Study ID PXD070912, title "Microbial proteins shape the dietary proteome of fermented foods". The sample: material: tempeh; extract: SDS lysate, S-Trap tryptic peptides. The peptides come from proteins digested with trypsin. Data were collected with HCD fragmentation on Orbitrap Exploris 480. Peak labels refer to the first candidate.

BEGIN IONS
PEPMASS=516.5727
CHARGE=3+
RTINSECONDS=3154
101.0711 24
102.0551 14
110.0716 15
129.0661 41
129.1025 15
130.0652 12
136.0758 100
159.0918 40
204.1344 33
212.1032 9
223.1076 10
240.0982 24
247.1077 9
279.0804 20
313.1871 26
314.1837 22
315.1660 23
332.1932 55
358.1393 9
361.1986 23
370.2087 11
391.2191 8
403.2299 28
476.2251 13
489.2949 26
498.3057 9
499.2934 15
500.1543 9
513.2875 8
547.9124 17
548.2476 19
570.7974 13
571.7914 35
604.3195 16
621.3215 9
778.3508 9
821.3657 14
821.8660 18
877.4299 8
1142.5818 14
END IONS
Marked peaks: y7++ at 391.2191; y9++ at 513.2875; y10++ at 570.7974; y11++ at 621.3215; y1-H2O at 129.1025; a2 at 279.0804; imm H at 110.0716; imm Y at 136.0758
Assignment: C(+39.99)YTDMITHGNKPK
Assignment confidence: low
Close rivals: QEEPRERGC(+57.02)ETR at M+1 (very low)
More than one sequence is compatible with the scan.
Neutral mass: 1546.696 Da